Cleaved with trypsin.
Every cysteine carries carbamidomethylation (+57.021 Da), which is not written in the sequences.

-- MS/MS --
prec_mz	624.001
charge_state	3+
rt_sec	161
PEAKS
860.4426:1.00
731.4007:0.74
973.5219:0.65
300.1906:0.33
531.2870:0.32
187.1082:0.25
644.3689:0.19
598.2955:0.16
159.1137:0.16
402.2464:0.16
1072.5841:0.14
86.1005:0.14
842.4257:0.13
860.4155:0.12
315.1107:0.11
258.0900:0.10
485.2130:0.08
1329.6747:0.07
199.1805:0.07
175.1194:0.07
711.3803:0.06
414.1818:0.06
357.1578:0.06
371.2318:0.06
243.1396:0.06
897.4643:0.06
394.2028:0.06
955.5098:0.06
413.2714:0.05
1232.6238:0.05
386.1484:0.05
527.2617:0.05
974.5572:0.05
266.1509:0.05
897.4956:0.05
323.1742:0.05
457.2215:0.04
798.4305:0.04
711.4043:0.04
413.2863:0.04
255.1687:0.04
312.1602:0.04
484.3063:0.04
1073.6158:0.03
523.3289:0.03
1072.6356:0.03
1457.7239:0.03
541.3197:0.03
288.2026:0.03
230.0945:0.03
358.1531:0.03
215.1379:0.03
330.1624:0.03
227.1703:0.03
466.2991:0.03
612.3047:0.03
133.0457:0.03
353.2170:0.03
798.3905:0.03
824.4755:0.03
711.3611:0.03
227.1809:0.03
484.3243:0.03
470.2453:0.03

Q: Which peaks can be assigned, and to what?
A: y1 (175.1194) | y2 (288.2026) | y3 (402.2464) | y4 (531.2870) | y4 2+ (266.1509) | y5 (644.3689) | y6 (731.4007) | y7 (860.4426) | y8 (973.5219) | y9 (1072.5841) | y10 (1232.6238) | y11 (1329.6747) | y13 (1457.7239) | b2 (187.1082) | b3 (300.1906) | b4 (413.2714) | b5 (484.3063) | b8 (798.4305) | b9 (897.4956) | y7-H2O (842.4257) | y8-H2O (955.5098) | b5-H2O (466.2991) | b6-H2O (523.3289) | a2 (159.1137) | int. PC-CO (230.0945) | int. PC (258.0900) | int. GPC (315.1107) | int. IES (330.1624) | int. PCV (357.1578) | int. AGPC (386.1484) | int. GPCV (414.1818)

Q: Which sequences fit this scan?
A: SVLIAGPCVIESLENLR, probability 99%

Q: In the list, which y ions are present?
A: y1, y2, y3, y4, y5, y6, y7, y8, y9, y10, y11 and y13.

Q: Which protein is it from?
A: 2-dehydro-3-deoxyphosphooctonate aldolase (kdsA, P56060, Helicobacter pylori), residues 11 to 27.